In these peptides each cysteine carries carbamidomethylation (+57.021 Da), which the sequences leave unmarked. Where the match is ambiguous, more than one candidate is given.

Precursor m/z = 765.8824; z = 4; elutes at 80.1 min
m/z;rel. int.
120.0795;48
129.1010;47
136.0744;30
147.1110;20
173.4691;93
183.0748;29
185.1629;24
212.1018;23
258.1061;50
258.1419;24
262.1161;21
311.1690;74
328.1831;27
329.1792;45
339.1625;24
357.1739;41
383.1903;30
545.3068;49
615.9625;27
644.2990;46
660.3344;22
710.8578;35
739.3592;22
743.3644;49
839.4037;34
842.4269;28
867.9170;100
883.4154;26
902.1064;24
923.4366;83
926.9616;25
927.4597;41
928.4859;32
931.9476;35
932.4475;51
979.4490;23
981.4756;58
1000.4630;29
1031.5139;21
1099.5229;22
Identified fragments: 120.0795 immonium F, 129.1010 y1-H2O, 147.1110 y1, 183.0748 b2-H2O, 258.1061 b3, 262.1161 internal FN, 329.1792 a4, 339.1625 b4-H2O, 357.1739 b4, 383.1903 internal PDGL, 545.3068 y5, 644.2990 internal PDGLFN, 660.3344 y12++, 710.8578 y13++, 739.3592 b8, 839.4037 y16++, 867.9170 y17++, 902.1064 y26+++, 923.4366 y18-NH3++, 931.9476 y18++, 932.4475 y18++ M+1, 979.4490 y8, 981.4756 y19++, 1000.4630 b10, 1099.5229 b11
Best candidate: EAGVPDGLFNVVQGGAETGGLLCHHPMVAK
ID confidence: 0.90
Molecular formula: C133H210N38O41S2
Calculated mass: 3059.4957 Da
Error: +1.6 ppm
Intensity explained: 64%
Bonds covered: 13 of 29
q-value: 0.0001
Precursor neutral mass: 3059.500 Da

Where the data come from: The biological material was derived from Labeo rohita. Conditions of this sample: material: intestine tissue; treatment: vehicle (PBS injection); time: 48 hours post infection. The enzyme used for digestion was trypsin. How were the spectra acquired? On Orbitrap Fusion, using HCD.